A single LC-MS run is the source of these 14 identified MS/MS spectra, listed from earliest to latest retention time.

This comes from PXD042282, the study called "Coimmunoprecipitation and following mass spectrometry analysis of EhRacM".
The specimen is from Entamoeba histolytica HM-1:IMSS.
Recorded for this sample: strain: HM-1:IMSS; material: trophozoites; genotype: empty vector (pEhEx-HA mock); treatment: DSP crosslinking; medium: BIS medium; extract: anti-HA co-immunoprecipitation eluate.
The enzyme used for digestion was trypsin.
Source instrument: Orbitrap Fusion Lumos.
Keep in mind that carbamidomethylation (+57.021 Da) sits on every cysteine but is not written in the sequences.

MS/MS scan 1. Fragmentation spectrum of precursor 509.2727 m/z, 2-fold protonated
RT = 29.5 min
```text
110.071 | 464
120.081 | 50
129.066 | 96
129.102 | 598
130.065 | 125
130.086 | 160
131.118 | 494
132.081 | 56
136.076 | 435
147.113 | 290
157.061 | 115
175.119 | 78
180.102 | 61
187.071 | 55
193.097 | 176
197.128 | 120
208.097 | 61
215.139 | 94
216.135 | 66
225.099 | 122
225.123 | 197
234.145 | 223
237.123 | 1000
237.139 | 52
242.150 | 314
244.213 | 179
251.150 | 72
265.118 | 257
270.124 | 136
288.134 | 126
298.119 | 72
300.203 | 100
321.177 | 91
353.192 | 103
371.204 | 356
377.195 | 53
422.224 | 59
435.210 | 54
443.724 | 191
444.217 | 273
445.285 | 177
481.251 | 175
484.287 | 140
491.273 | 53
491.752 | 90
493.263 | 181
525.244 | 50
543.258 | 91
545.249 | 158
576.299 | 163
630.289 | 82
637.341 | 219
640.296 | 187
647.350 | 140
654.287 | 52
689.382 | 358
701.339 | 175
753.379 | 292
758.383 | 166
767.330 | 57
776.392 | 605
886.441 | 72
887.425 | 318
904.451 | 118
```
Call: LQEYLHSK 99%
Formula: C46H72N12O14; Calculated monoisotopic mass: 1016.5291 Da; Precursor error: +1.7 ppm; Bonds covered: 6 of 7; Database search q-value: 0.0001; Protein match: Nucleolar protein 56 (EHI_122740, C4M5N2)
Fragment assignments: 147.113 [y1], 234.145 [y2], 371.204 [y3], 484.287 [y4], 776.392 [y6], 904.451 [y7], 242.150 [b2], 129.102 [y1-H2O], 130.086 [y1-NH3], 216.135 [y2-H2O], 353.192 [y3-H2O], 758.383 [y6-H2O], 886.441 [y7-H2O], 887.425 [y7-NH3], 443.724 [y7-H2O 2+], 444.217 [y7-NH3 2+], 225.123 [b2-NH3], 543.258 [int. EYLH], 110.071 [immonium H], 136.076 [immonium Y]
Probable co-eluting peptide: TYLM[Oxidation]ATSSK, 2+, precursor 509.25. Ions: 265.118 [b2], 321.177 [y3], 422.224 [y4], 493.263 [y5], 640.296 [y6], 753.379 [y7]

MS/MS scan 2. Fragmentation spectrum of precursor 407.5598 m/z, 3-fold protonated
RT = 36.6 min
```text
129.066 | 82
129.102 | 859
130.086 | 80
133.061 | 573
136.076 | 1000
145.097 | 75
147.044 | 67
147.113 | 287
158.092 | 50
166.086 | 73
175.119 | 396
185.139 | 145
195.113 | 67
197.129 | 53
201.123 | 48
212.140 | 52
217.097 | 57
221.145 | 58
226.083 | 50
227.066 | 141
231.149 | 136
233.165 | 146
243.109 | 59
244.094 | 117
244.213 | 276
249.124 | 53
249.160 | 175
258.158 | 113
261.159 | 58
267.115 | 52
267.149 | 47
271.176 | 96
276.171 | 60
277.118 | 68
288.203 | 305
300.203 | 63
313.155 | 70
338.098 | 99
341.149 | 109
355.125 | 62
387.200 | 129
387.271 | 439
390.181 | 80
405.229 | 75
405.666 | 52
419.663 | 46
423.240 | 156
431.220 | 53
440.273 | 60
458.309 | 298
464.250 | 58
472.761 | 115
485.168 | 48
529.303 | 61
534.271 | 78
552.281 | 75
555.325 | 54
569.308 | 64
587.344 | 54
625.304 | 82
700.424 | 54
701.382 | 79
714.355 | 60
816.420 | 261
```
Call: YLKDNEAVLR 99%
Formula: C54H89N15O17; Calculated monoisotopic mass: 1219.6561 Da; Precursor error: +1.2 ppm; Bonds covered: 7 of 9; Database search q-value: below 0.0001; Protein match: Leucine-rich repeat and death domain-containing protein 1 (EHI_024640, C4M0K6)
Fragment assignments: 175.119 [y1], 288.203 [y2], 387.271 [y3], 458.309 [y4], 816.420 [y7], 472.761 [y8 2+], 529.303 [y9 2+], 158.092 [y1-NH3], 271.176 [y2-NH3], 221.145 [y4-NH3 2+], 464.250 [y8-NH3 2+], 249.160 [a2], 136.076 [immonium Y]

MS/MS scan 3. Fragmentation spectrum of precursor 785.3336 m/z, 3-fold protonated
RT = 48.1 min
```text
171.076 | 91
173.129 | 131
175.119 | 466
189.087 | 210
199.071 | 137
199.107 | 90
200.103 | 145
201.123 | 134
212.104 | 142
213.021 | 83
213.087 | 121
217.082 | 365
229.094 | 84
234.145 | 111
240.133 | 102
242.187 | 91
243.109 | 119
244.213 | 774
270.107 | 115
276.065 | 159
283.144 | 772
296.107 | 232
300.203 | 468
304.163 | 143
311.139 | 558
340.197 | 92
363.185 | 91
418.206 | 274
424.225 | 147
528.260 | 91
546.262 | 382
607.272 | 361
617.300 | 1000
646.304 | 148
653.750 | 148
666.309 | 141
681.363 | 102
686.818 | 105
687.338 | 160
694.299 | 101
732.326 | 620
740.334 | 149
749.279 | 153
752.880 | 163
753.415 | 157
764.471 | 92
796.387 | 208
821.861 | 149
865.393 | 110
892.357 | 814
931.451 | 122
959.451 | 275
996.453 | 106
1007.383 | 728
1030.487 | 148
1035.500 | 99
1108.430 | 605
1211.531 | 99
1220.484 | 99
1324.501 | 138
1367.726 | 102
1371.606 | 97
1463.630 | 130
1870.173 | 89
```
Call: YFIKEDYASETDCDAQNER 99%
Formula: C99H144N26O39S; Calculated monoisotopic mass: 2352.9805 Da; Precursor error: -0.6 ppm; Bonds covered: 15 of 18; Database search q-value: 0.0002; Protein match: ER membrane protein complex subunit 1 (EHI_096250, C4LWD8)
Fragment assignments: 175.119 [y1], 304.163 [y2], 418.206 [y3], 546.262 [y4], 617.300 [y5], 732.326 [y6], 892.357 [y7], 1007.383 [y8], 1108.430 [y9], 1324.501 [y11], 311.139 [b2], 424.225 [b3], 681.363 [b5], 796.387 [b6], 959.451 [b7], 1030.487 [b8], 653.750 [y11-H2O 2+], 283.144 [a2], 931.451 [a7], 189.087 [int. SE-CO], 199.071 [int. SE-H2O], 200.103 [int. AQ], 217.082 [int. SE], 242.187 [int. IK], 243.109 [int. QN], 276.065 [int. DC]

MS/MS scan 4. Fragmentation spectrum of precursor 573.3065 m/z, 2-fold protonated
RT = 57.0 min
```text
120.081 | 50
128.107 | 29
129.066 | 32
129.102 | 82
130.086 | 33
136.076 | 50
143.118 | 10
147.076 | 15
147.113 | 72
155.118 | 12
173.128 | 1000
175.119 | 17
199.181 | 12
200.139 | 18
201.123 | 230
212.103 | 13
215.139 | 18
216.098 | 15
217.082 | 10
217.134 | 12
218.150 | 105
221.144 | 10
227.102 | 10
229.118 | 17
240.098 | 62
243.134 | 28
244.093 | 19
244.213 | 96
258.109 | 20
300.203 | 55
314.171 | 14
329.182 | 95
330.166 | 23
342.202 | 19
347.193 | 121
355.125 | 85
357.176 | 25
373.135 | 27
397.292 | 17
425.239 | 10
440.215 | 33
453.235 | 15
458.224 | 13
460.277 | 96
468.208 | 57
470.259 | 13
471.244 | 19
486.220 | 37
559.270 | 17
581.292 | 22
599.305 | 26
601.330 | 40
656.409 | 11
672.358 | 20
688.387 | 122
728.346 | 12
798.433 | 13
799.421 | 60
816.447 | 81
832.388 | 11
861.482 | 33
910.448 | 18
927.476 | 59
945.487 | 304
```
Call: SIEQDLIEAK 99%
Formula: C49H84N12O19; Calculated monoisotopic mass: 1144.5976 Da; Precursor error: +0.8 ppm; Bonds covered: 7 of 9; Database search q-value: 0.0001; Protein match: Beta'-coat protein (EHI_118050, C4LYY9)
Fragment assignments: 147.113 [y1], 218.150 [y2], 347.193 [y3], 460.277 [y4], 688.387 [y6], 816.447 [y7], 945.487 [y8], 201.123 [b2], 330.166 [b3], 458.224 [b4], 799.421 [b7], 129.102 [y1-H2O], 130.086 [y1-NH3], 200.139 [y2-H2O], 329.182 [y3-H2O], 798.433 [y7-H2O], 927.476 [y8-H2O], 440.215 [b4-H2O], 910.448 [b8-H2O], 173.128 [a2], 215.139 [int. IE-CO], 216.098 [int. QD-CO], 229.118 [int. DL], 240.098 [int. EQ-H2O], 243.134 [int. IE], 244.093 [int. QD], 258.109 [int. EQ], 314.171 [int. IEA], 342.202 [int. DLI], 355.125 [int. EQD-H2O], 357.176 [int. QDL], 373.135 [int. EQD], 470.259 [int. QDLI], 471.244 [int. DLIE], 486.220 [int. IEQD]

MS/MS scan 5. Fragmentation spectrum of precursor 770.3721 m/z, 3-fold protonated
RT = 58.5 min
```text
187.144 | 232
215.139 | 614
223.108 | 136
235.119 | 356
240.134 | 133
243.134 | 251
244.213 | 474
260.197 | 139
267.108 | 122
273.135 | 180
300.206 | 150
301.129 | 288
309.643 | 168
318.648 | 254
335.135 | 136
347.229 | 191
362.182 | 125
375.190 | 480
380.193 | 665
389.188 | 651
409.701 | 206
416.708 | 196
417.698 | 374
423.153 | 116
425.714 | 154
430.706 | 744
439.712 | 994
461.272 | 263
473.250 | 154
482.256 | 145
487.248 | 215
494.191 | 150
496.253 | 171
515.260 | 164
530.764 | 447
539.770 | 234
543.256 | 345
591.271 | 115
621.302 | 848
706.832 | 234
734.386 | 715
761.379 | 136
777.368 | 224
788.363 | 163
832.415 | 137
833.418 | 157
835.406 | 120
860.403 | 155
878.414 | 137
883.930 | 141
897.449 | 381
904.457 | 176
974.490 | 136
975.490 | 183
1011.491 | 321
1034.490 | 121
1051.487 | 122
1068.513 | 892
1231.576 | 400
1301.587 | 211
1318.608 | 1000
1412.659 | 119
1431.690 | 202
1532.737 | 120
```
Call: LEHYPHTISYGNYLCNSLK 99%
Formula: C104H153N27O31S; Calculated monoisotopic mass: 2308.0947 Da; Precursor error: -0.1 ppm; Bonds covered: 16 of 18; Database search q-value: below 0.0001; Protein match: ethanolamine kinase (EHI_152340, C4LSS1)
Fragment assignments: 260.197 [y2], 347.229 [y3], 461.272 [y4], 621.302 [y5], 734.386 [y6], 897.449 [y7], 1011.491 [y8], 1068.513 [y9], 1231.576 [y10], 1318.608 [y11], 1431.690 [y12], 1532.737 [y13], 835.406 [y14 2+], 883.930 [y15 2+], 243.134 [b2], 380.193 [b3], 543.256 [b4], 777.368 [b6], 389.188 [b6 2+], 878.414 [b7], 439.712 [b7 2+], 496.253 [b8 2+], 539.770 [b9 2+], 1412.659 [b12], 706.832 [b12 2+], 788.363 [b13 2+], 1051.487 [y9-NH3], 1301.587 [y11-NH3], 362.182 [b3-H2O], 860.403 [b7-H2O], 430.706 [b7-H2O 2+], 487.248 [b8-H2O 2+], 530.764 [b9-H2O 2+], 215.139 [a2], 515.260 [a4], 235.119 [int. PH], 267.108 [int. EH], 273.135 [int. HY-CO], 301.129 [int. HY], 335.135 [int. YGN]

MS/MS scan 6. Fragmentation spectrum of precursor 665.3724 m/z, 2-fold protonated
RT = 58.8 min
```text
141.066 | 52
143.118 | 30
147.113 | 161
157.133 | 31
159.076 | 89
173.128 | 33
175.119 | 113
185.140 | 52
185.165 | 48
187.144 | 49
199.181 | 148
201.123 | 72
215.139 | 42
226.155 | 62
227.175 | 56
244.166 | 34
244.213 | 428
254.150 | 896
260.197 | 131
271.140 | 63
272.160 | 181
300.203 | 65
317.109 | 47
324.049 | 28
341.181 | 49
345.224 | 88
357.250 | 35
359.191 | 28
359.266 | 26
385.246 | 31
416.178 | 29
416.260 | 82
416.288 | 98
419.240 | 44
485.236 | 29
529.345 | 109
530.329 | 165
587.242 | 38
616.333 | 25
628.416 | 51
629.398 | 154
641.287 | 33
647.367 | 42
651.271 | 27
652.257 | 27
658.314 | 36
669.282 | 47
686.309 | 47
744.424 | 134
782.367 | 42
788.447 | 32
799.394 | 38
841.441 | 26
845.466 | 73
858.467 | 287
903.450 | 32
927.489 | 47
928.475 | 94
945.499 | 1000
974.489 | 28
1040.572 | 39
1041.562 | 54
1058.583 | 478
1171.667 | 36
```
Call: GTILSNDVNGVIK 99%
Formula: C57H100N16O20; Calculated monoisotopic mass: 1328.7300 Da; Precursor error: +0.2 ppm; Bonds covered: 11 of 12; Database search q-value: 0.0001
Fragment assignments: 147.113 [y1], 260.197 [y2], 359.266 [y3], 416.288 [y4], 530.329 [y5], 629.398 [y6], 744.424 [y7], 858.467 [y8], 945.499 [y9], 1058.583 [y10], 1171.667 [y11], 159.076 [b2], 272.160 [b3], 385.246 [b4], 841.441 [y8-NH3], 927.489 [y9-H2O], 928.475 [y9-NH3], 1040.572 [y10-H2O], 1041.562 [y10-NH3], 141.066 [b2-H2O], 254.150 [b3-H2O], 244.166 [a3], 357.250 [a4], 173.128 [int. LS-CO], 187.144 [int. TI-CO], 199.181 [int. IL-CO], 201.123 [int. LS], 215.139 [int. TI], 227.175 [int. IL], 271.140 [int. VNG], 317.109 [int. SND], 416.178 [int. SNDV]

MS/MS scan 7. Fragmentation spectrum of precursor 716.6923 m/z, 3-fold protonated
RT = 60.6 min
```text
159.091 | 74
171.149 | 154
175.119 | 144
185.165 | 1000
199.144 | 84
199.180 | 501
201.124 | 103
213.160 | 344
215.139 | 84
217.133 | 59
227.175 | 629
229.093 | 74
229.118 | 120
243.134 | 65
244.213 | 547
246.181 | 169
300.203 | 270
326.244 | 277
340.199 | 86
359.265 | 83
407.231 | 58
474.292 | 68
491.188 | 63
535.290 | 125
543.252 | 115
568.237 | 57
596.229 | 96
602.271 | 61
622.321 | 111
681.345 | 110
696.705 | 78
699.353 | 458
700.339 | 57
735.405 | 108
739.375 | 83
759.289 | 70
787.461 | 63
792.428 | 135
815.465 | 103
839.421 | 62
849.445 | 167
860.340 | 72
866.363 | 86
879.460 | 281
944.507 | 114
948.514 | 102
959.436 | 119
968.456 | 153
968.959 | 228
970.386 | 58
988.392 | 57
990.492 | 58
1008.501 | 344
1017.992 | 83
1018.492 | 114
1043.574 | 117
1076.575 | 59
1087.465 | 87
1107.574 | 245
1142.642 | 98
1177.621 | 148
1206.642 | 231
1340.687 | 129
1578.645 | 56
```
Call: IVEEAEHYTQVNNFDIVK 99%
Formula: C96H146N24O32; Calculated monoisotopic mass: 2147.0535 Da; Precursor error: +0.7 ppm; Bonds covered: 13 of 17; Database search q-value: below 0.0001; Protein match: TBC domain containing protein (EHI_009510, C4LZ27)
Fragment assignments: 246.181 [y2], 359.265 [y3], 474.292 [y4], 735.405 [y6], 849.445 [y7], 948.514 [y8], 1076.575 [y9], 1177.621 [y10], 1340.687 [y11], 739.375 [y12 2+], 839.421 [y14 2+], 968.456 [y16 2+], 1017.992 [y17 2+], 213.160 [b2], 185.165 [a2], 491.188 [int. NNFD], 968.959 [y16 2+ isotope], 1018.492 [y17 2+ isotope]
Probable co-eluting peptide: LIVVESGLSQM[Oxidation]IK, 2+, precursor 716.91. Ions: 227.175 [b2], 326.244 [b3], 407.231 [y3], 535.290 [y4], 622.321 [y5], 792.428 [y7], 879.460 [y8], 1008.501 [y9], 1107.574 [y10], 1206.642 [y11]

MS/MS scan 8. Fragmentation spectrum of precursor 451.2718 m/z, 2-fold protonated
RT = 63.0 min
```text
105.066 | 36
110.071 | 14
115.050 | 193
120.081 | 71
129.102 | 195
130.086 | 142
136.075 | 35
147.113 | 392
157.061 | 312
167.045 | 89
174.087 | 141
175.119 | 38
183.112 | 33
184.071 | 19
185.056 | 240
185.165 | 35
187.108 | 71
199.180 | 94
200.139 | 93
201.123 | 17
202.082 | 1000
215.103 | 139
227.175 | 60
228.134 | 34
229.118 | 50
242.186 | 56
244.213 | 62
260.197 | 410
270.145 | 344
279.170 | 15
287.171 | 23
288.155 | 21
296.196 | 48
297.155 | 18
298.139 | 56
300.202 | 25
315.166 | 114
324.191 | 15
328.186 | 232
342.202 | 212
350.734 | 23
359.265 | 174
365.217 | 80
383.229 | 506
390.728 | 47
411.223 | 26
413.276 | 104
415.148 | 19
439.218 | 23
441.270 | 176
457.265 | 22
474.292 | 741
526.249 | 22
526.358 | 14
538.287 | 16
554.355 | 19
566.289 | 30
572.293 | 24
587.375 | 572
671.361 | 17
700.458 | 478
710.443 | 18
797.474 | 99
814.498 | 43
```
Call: SNLIDVLK 99%
Formula: C40H72N10O13; Calculated monoisotopic mass: 900.5280 Da; Precursor error: +1.1 ppm; Bonds covered: 7 of 7; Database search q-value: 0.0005; Protein match: Fe-hydrogenase, putative (EHI_005060, A0A8U0WQ60)
Fragment assignments: 147.113 [y1], 260.197 [y2], 359.265 [y3], 474.292 [y4], 587.375 [y5], 700.458 [y6], 350.734 [y6 2+], 814.498 [y7], 202.082 [b2], 315.166 [b3], 129.102 [y1-H2O], 130.086 [y1-NH3], 242.186 [y2-H2O], 457.265 [y4-NH3], 797.474 [y7-NH3], 184.071 [b2-H2O], 185.056 [b2-NH3], 297.155 [b3-H2O], 298.139 [b3-NH3], 411.223 [b4-NH3], 526.249 [b5-NH3], 174.087 [a2], 287.171 [a3], 187.108 [int. DV-CO], 199.180 [int. LI-CO], 200.139 [int. NL-CO], 201.123 [int. ID-CO], 215.103 [int. DV], 227.175 [int. LI], 228.134 [int. NL], 229.118 [int. ID], 328.186 [int. IDV], 342.202 [int. LID], 441.270 [int. LIDV]

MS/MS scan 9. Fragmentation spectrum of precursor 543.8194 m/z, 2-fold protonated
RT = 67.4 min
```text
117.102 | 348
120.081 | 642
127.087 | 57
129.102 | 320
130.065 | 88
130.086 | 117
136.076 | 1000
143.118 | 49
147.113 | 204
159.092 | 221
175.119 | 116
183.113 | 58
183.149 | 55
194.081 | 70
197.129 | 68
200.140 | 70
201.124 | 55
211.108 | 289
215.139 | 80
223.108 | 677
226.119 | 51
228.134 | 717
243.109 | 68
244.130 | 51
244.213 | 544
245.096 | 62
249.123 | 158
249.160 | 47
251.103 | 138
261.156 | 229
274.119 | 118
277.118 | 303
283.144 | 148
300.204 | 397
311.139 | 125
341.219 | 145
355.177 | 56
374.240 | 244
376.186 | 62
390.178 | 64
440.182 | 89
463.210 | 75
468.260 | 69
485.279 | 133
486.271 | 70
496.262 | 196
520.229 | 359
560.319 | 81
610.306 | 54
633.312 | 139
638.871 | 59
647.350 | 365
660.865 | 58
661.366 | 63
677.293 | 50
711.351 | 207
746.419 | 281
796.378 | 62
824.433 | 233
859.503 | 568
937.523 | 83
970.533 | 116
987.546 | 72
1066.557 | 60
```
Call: VQLVSWLNK 99%
Formula: C51H83N13O13; Calculated monoisotopic mass: 1085.6233 Da; Precursor error: +0.8 ppm; Bonds covered: 7 of 8; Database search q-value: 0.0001
Fragment assignments: 147.113 [y1], 261.156 [y2], 374.240 [y3], 560.319 [y4], 647.350 [y5], 746.419 [y6], 859.503 [y7], 228.134 [b2], 341.219 [b3], 129.102 [y1-H2O], 130.086 [y1-NH3], 244.130 [y2-NH3], 970.533 [y8-NH3], 485.279 [y8-H2O 2+], 211.108 [b2-NH3], 200.140 [a2], 486.271 [int. LVSW], 159.092 [immonium W]

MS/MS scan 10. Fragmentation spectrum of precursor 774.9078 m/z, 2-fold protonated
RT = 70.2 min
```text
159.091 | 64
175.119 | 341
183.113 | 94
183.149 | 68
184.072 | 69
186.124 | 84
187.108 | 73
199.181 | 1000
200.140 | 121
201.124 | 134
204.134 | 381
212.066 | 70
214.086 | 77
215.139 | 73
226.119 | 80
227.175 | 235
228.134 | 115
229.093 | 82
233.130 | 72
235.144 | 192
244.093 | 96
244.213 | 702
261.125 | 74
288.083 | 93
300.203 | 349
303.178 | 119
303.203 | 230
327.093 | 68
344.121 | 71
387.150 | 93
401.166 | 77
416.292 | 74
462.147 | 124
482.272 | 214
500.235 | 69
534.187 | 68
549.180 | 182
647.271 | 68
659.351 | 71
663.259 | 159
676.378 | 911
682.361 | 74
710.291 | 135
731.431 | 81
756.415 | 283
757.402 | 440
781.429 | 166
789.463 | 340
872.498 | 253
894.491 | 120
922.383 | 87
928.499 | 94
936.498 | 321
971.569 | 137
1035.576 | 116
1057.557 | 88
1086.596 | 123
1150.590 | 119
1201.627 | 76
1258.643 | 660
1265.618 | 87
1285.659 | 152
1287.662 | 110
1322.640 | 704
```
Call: IIGDDVM[Oxidation]LPYLQR 99%
Formula: C69H113N17O21S; Calculated monoisotopic mass: 1547.8018 Da; Precursor error: -0.5 ppm; Bonds covered: 9 of 12; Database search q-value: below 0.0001
Fragment assignments: 175.119 [y1], 303.178 [y2], 676.378 [y5], 789.463 [y6], 936.498 [y7], 1035.576 [y8], 1150.590 [y9], 1265.618 [y10], 1322.640 [y11], 227.175 [b2], 659.351 [y5-NH3], 872.498 [y7-CH4SO], 971.569 [y8-CH4SO], 1086.596 [y9-CH4SO], 1201.627 [y10-CH4SO], 1258.643 [y11-CH4SO], 199.181 [a2], 288.083 [int. GDD], 387.150 [int. GDDV], 401.166 [int. IGDD]

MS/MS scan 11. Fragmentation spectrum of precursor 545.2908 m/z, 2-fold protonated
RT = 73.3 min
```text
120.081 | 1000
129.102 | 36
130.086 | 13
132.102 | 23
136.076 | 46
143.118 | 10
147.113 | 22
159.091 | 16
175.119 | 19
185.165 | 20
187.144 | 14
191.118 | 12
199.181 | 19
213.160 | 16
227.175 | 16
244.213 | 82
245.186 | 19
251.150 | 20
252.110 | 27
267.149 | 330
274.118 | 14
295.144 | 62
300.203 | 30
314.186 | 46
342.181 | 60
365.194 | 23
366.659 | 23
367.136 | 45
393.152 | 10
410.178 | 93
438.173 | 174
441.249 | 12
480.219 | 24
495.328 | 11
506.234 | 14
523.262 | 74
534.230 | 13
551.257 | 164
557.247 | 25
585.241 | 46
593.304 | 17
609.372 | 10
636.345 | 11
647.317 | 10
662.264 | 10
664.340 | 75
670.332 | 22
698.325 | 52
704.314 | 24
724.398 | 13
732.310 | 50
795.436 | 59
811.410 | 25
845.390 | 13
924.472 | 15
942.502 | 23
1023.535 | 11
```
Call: FFADNHILL 99%
Formula: C53H76N12O13; Calculated monoisotopic mass: 1088.5655 Da; Precursor error: +1.4 ppm; Bonds covered: 8 of 8; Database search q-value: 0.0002; Protein match: UMP-CMP kinase, putative (EHI_143580, A0A8U0WPT6)
Fragment assignments: 132.102 [y1], 245.186 [y2], 495.328 [y4], 609.372 [y5], 724.398 [y6], 795.436 [y7], 942.502 [y8], 295.144 [b2], 732.310 [b6], 366.659 [b6 2+], 845.390 [b7], 227.175 [y2-H2O], 267.149 [a2], 704.314 [a6], 251.150 [int. HI], 252.110 [int. NH], 365.194 [int. NHI], 367.136 [int. DNH], 438.173 [int. ADNH], 480.219 [int. DNHI], 120.081 [immonium F]

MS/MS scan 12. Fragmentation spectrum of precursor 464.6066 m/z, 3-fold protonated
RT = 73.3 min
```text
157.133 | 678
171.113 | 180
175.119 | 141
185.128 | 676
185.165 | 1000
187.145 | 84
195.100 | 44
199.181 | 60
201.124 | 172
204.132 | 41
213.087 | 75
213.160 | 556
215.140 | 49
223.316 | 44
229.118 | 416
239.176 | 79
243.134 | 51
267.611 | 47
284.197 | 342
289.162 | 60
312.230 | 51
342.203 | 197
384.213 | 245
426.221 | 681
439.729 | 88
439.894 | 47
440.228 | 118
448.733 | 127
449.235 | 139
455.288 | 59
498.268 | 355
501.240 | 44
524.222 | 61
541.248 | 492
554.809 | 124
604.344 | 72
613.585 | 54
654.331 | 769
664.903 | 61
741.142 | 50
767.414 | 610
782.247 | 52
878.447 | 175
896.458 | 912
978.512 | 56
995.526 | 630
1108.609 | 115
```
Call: LAVIVEILDHNR 99%
Formula: C62H106N18O18; Calculated monoisotopic mass: 1390.7932 Da; Precursor error: +3.4 ppm; Bonds covered: 10 of 11; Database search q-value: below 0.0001
Fragment assignments: 175.119 [y1], 289.162 [y2], 426.221 [y3], 541.248 [y4], 654.331 [y5], 767.414 [y6], 384.213 [y6 2+], 896.458 [y7], 448.733 [y7 2+], 995.526 [y8], 498.268 [y8 2+], 1108.609 [y9], 554.809 [y9 2+], 604.344 [y10 2+], 185.128 [b2], 284.197 [b3], 524.222 [y4-NH3], 878.447 [y7-H2O], 439.729 [y7-H2O 2+], 157.133 [a2], 171.113 [int. AV], 185.165 [int. VI-CO], 201.124 [int. VE-CO], 213.160 [int. VI], 215.140 [int. EI-CO], 229.118 [int. VE], 243.134 [int. EI], 312.230 [int. VIV], 342.203 [int. IVE], 455.288 [int. IVEI], 449.235 [y7 2+ isotope]

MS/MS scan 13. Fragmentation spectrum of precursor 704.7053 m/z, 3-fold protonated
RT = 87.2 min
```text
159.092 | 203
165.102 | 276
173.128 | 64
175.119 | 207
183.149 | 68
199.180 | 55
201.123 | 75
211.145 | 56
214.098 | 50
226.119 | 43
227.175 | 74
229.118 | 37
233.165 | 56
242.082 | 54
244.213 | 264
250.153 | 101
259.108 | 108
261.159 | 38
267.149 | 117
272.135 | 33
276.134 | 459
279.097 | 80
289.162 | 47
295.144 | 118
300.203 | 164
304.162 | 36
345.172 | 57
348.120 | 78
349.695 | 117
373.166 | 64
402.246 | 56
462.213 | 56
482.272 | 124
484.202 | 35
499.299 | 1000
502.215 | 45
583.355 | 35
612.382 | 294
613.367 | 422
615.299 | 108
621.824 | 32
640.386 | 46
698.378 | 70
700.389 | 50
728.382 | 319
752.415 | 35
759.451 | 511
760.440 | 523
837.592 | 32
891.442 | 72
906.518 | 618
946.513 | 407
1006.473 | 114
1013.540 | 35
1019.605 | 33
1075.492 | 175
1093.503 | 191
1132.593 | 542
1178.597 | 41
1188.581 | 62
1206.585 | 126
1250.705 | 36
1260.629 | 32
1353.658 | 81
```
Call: KEEDLIYDSIFFIPLNR 99%
Formula: C99H150N22O29; Calculated monoisotopic mass: 2111.0939 Da; Precursor error: +0.1 ppm; Bonds covered: 13 of 16; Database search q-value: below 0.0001; Protein match: Uncharacterized protein (EHI_155770, C4LWC6)
Fragment assignments: 175.119 [y1], 289.162 [y2], 402.246 [y3], 499.299 [y4], 250.153 [y4 2+], 612.382 [y5], 759.451 [y6], 906.518 [y7], 1019.605 [y8], 502.215 [b4], 615.299 [b5], 728.382 [b6], 891.442 [b7], 1006.473 [b8], 1093.503 [b9], 1206.585 [b10], 1353.658 [b11], 272.135 [y2-NH3], 482.272 [y4-NH3], 484.202 [b4-H2O], 1075.492 [b9-H2O], 1188.581 [b10-H2O], 700.389 [a6], 1178.597 [a10], 173.128 [int. SI-CO], 183.149 [int. IP-CO], 199.180 [int. LI-CO], 201.123 [int. SI], 211.145 [int. IP], 227.175 [int. LI], 229.118 [int. DL], 233.165 [int. IF-CO], 261.159 [int. IF], 267.149 [int. FF-CO], 279.097 [int. YD], 295.144 [int. FF]
Probable co-eluting peptide: FQWWFPLVER, 2+, precursor 704.36. Ions: 276.134 [b2], 304.162 [y2], 462.213 [b3], 613.367 [y5], 760.440 [y6], 946.513 [y7], 1132.593 [y8]

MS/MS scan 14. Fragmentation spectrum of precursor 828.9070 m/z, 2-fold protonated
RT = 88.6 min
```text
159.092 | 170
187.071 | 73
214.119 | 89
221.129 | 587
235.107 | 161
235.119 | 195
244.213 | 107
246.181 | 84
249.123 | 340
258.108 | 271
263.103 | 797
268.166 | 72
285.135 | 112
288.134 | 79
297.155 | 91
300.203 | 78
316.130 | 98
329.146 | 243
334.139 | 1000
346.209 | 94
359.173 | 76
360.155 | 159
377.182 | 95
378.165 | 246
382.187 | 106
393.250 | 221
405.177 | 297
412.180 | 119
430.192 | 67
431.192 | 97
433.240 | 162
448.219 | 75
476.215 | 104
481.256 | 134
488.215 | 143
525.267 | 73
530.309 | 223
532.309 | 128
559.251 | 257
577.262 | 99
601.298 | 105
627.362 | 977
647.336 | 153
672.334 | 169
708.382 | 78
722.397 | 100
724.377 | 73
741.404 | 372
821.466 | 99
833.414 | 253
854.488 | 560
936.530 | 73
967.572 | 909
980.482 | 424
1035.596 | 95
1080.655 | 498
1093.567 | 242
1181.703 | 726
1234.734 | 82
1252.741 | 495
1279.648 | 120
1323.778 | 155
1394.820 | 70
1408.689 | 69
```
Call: TFEWLFWDVSGAAK 99%
Formula: C81H109N17O21; Calculated monoisotopic mass: 1655.7984 Da; Precursor error: +0.6 ppm; Bonds covered: 9 of 13; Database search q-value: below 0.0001; Protein match: ADP-ribosylation factor, putative (EHI_194500, A0A8U0WPG3)
Fragment assignments: 346.209 [y4], 433.240 [y5], 532.309 [y6], 647.336 [y7], 833.414 [y8], 980.482 [y9], 1093.567 [y10], 1279.648 [y11], 1408.689 [y12], 249.123 [b2], 378.165 [b3], 360.155 [b3-H2O], 221.129 [a2], 488.215 [int. WDVS], 159.092 [immonium W]